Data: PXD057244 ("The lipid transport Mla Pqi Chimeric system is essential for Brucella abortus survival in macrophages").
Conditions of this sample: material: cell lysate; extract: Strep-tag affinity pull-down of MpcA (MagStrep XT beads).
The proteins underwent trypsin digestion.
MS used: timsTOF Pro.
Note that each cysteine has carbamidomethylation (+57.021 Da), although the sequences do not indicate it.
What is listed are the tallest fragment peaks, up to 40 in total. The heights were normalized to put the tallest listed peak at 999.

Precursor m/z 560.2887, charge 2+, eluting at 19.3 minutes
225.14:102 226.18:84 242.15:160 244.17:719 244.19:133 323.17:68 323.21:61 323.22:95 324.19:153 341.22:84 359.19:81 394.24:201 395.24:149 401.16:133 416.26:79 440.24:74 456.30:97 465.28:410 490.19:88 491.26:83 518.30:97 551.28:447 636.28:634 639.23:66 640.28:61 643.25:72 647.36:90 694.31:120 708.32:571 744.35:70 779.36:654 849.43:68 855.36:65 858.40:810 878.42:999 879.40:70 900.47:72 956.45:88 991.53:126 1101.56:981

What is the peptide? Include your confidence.
1. QIVAAYDDPK | secure, 99%

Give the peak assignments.
b2 (242.15); y2 (244.17); b3-H2O (323.21); b3-NH3 (324.19); b3 (341.22); y3 (359.19); b4-H2O (394.24); b5-H2O (465.28); precursor-H2O++ (551.28); y6 (708.32); b7-NH3 (744.35); y7 (779.36); b8-H2O (858.40); y8 (878.42); b9-NH3 (956.45); y9 (991.53)

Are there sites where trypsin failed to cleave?
Missed cleavages: none.